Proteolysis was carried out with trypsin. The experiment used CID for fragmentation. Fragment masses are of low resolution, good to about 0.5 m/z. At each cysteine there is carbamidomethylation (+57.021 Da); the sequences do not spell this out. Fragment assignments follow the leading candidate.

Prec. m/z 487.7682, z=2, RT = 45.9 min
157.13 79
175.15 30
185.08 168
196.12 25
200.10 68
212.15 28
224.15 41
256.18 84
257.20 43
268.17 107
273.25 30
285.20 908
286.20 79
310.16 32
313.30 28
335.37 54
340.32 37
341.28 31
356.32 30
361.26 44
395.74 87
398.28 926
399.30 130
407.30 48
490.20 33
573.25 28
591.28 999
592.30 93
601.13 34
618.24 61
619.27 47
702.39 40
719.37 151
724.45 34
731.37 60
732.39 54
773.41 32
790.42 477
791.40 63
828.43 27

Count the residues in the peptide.
9 residues in total.

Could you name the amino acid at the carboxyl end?
Lysine (K).

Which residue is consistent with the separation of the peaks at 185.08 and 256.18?
The step is 71.10; alanine (A) has residue mass 71.04 and matches it.

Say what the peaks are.
310.16: y2 +YK; 407.30: y3 +P; 591.28: y5 +PS; 719.37: y6 +Q; 790.42: y7 +A; 395.74: y7++; 185.08: b2 +AL; 256.18: b3 +A; 828.43: b8; 573.25: y5-H2O; 702.39: y6-NH3; 773.41: y7-NH3; 157.13: a2; 592.30: y5 isotope; 791.40: y7 isotope

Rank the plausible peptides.
ALAQPSPYK
Estimated confidence: 0.99
Could also be: -

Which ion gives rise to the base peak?
The peak at m/z 591.28 is the ion y5, which here means the last 5 residues (PSPYK), charge 1+.

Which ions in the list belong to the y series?
y2, y3, y5, y6 and y7.

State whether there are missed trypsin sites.
None present.